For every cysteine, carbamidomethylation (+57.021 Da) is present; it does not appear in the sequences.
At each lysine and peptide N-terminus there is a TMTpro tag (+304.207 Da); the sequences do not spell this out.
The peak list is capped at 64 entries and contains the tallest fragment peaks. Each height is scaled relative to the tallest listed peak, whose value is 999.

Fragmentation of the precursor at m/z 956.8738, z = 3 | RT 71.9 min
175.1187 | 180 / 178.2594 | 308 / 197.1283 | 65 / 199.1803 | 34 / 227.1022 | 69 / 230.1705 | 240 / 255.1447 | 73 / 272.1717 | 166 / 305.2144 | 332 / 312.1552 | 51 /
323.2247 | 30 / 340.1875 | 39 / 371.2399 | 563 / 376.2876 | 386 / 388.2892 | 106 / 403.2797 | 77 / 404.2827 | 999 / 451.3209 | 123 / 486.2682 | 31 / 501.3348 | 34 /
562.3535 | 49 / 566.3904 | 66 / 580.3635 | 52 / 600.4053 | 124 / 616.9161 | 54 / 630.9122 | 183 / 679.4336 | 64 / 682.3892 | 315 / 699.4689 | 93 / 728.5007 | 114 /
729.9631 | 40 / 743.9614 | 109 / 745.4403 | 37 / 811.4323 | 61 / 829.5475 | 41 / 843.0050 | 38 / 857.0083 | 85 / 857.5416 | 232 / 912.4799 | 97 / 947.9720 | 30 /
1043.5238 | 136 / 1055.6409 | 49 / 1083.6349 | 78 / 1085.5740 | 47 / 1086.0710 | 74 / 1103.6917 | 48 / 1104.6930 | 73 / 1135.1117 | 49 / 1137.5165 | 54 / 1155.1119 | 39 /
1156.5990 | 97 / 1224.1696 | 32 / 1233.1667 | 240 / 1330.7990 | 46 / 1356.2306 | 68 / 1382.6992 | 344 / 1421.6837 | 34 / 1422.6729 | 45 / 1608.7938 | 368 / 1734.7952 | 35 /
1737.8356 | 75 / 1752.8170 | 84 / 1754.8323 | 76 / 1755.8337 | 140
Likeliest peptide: VPVVKEPEPEIMTEPVDVPR (99%)
Modified residues: only the fixed ones
Calculated mass: 2867.5964 Da
Precursor mass error: +1.1 ppm
Explained intensity: 74%
Protein match: Ankyrin repeat domain-containing protein 1 (Ankrd1, Q9CR42)
Residues: 104-123
Species: Mus musculus
Stretches of unproven order: P9-E10, P15-V16
Peaks accounted for:
175.1187 | 180 y1 / 178.2594 | 308 ? / 197.1283 | 65 internal-PV / 199.1803 | 34 ? / 227.1022 | 69 internal-EP / 230.1705 | 240 ? / 255.1447 | 73 y2-NH3 / 272.1717 | 166 y2 / 305.2144 | 332 cleaved tag / 312.1552 | 51 internal-PVD /
323.2247 | 30 ? / 340.1875 | 39 internal-PEI / 371.2399 | 563 y3 / 376.2876 | 386 a1 / 388.2892 | 106 ? / 403.2797 | 77 ? / 404.2827 | 999 b1 / 451.3209 | 123 ? / 486.2682 | 31 y4 / 501.3348 | 34 b2 /
562.3535 | 49 internal-KE / 566.3904 | 66 b5²⁺ / 580.3635 | 52 ? / 600.4053 | 124 b3 / 616.9161 | 54 ? / 630.9122 | 183 b6²⁺ / 679.4336 | 64 b7²⁺ / 682.3892 | 315 y6 / 699.4689 | 93 b4 / 728.5007 | 114 internal-PVVK /
729.9631 | 40 ? / 743.9614 | 109 b8²⁺ / 745.4403 | 37 ? / 811.4323 | 61 y7 / 829.5475 | 41 ? / 843.0050 | 38 ? / 857.0083 | 85 b10²⁺ / 857.5416 | 232 internal-PVVKE / 912.4799 | 97 y8 / 947.9720 | 30 ? /
1043.5238 | 136 y9 / 1055.6409 | 49 ? / 1083.6349 | 78 ? / 1085.5740 | 47 y16²⁺ / 1086.0710 | 74 y16²⁺ 13C / 1103.6917 | 48 ? / 1104.6930 | 73 ? / 1135.1117 | 49 y17²⁺ / 1137.5165 | 54 ? / 1155.1119 | 39 ? /
1156.5990 | 97 y10 / 1224.1696 | 32 y19-H2O²⁺ / 1233.1667 | 240 y19²⁺ / 1330.7990 | 46 ? / 1356.2306 | 68 ? / 1382.6992 | 344 y12 / 1421.6837 | 34 ? / 1422.6729 | 45 ? / 1608.7938 | 368 y14 / 1734.7952 | 35 ? /
1737.8356 | 75 y15 / 1752.8170 | 84 ? / 1754.8323 | 76 ? / 1755.8337 | 140 ?

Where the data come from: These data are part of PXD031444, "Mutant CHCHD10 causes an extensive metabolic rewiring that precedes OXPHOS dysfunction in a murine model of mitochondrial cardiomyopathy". The material is from Mus musculus. Sample details: material: heart. Proteolytic enzyme: trypsin. How were the spectra acquired? On Orbitrap Fusion Lumos, using HCD.